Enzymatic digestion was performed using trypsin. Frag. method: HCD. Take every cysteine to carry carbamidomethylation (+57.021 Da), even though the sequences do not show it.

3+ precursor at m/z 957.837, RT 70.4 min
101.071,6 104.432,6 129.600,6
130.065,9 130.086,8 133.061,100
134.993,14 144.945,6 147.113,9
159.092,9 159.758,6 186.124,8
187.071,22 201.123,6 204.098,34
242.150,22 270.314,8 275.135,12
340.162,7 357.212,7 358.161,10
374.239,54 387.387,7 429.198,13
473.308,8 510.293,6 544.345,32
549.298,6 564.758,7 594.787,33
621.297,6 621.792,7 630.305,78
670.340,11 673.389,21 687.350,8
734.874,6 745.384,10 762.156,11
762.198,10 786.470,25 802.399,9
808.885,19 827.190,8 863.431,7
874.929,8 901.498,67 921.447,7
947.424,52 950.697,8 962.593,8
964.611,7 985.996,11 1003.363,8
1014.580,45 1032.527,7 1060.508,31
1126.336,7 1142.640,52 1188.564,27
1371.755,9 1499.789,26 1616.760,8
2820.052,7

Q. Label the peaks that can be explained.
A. imm. Q 101.071 | y1-NH3 130.086 | y1 147.113 | internal SI 201.123 | internal LQ 242.150 | y3-NH3 357.212 | internal LED 358.161 | y3 374.239 | internal ALED 429.198 | y4 473.308 | y5 544.345 | b10²⁺ 594.787 | b11-H2O²⁺ 621.297 | b11-NH3²⁺ 621.792 | b11²⁺ 630.305 | y6 673.389 | y7 786.470 | b14²⁺ 808.885 | y8 901.498 | b8 947.424 | b17²⁺ 985.996 | y9 1014.580 | b9 1060.508 | y10 1142.640 | b10 1188.564 | y13 1499.789 | b14 1616.760

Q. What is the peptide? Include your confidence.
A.
1. NAERM(+15.99)ESILQALEDIQLDLEAVNIK (very strong, 99%)

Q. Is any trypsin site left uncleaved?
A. The sequence shows 1: after R4.

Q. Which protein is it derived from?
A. Testis-specific Y-encoded-like protein 2 (TSPYL2, Q9H2G4), residues 208 to 232.

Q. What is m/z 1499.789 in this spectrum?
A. The ion y13 gives the peak at m/z 1499.789; it corresponds to the last 13 residues (EDIQLDLEAVNIK), charge 1+.

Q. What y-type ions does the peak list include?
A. y1, y3, y4, y5, y6, y7, y8, y9, y10 and y13.